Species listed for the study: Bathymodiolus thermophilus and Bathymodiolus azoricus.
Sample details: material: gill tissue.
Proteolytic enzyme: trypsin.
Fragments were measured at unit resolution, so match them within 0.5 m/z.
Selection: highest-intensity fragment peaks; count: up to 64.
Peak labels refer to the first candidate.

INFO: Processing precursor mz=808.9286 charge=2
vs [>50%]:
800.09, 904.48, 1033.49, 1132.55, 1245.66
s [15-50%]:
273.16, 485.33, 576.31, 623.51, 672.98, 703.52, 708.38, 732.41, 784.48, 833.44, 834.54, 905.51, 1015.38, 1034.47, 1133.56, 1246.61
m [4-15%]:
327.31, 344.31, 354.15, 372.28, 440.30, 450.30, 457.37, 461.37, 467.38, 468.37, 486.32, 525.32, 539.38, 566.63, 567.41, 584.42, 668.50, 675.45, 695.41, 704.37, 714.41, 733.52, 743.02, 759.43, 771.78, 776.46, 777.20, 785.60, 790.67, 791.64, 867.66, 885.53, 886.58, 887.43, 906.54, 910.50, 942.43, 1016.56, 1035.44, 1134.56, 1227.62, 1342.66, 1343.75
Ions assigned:
1033.49	y10
1132.55	y11
1245.66	y12
800.09	parent-H2O 2+
904.48	y9
732.41	y7
1034.47	y10 isotope
833.44	y8
1246.61	y12 isotope
1133.56	y11 isotope
273.16	b3
576.31	y5
485.33	b5
905.51	y9 isotope
708.38	y14 2+
784.48	b8
672.98	y13 2+
623.51	y12 2+
834.54	y8 isotope
468.37	b5-NH3
584.42	b6
1342.66	b14
885.53	b9
461.37	y4
785.60	b8 isotope
942.43	b10
1227.62	b13
457.37	a5
1343.75	b14 isotope
467.38	b5-H2O
675.45	y6
887.43	y9-NH3
354.15	b4-H2O
372.28	b4 or y3-H2O
714.41	y7-H2O
695.41	b7-H2O
733.52	y7 isotope
486.32	b5 isotope
Top hit: SNAVLVEATGVDADKK
P(correct): 0.99
Next best: none close
Elemental formula: C68H117N19O26; Precursor mass error: +0.6 ppm; Backbone bonds with an ion: 13 of 15; Observed mass: 1615.843 Da; Order taken from the database: S1-N2